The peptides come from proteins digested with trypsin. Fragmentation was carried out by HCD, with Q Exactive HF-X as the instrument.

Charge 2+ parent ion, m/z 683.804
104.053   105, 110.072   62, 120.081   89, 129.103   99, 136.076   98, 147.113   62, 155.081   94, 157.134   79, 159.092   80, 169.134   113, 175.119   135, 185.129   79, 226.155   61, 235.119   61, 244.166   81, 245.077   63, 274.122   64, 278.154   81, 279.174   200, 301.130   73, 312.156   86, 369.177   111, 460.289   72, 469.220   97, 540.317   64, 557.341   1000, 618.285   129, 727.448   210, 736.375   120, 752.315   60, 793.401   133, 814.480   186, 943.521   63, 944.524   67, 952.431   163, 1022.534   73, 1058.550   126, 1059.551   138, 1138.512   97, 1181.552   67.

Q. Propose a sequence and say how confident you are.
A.
* MPWSITEEDMK (very high)

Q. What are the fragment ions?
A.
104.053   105 immonium M, 110.072   62 unknown, 120.081   89 unknown, 129.103   99 y1-H2O, 136.076   98 unknown, 147.113   62 y1, 155.081   94 unknown, 157.134   79 unknown, 159.092   80 immonium W, 169.134   113 unknown, 175.119   135 unknown, 185.129   79 unknown, 226.155   61 unknown, 235.119   61 unknown, 244.166   81 unknown, 245.077   63 unknown, 274.122   64 unknown, 278.154   81 y2, 279.174   200 unknown, 301.130   73 unknown, 312.156   86 unknown, 369.177   111 unknown, 460.289   72 unknown, 469.220   97 unknown, 540.317   64 unknown, 557.341   1000 unknown, 618.285   129 y10^2, 727.448   210 unknown, 736.375   120 unknown, 752.315   60 y6, 793.401   133 unknown, 814.480   186 unknown, 943.521   63 unknown, 944.524   67 unknown, 952.431   163 y8, 1022.534   73 unknown, 1058.550   126 unknown, 1059.551   138 unknown, 1138.512   97 y9, 1181.552   67 unknown.
Another precursor seems to contribute: APHYPGIGPVDESGIPTAIR, 3+, precursor 683.03. Ions: y1 175.119; y4 460.289; b4 469.220; y5 557.341; y7 727.448; b7 736.375; b8 793.401; y8 814.480; y9 943.521; y10 1058.550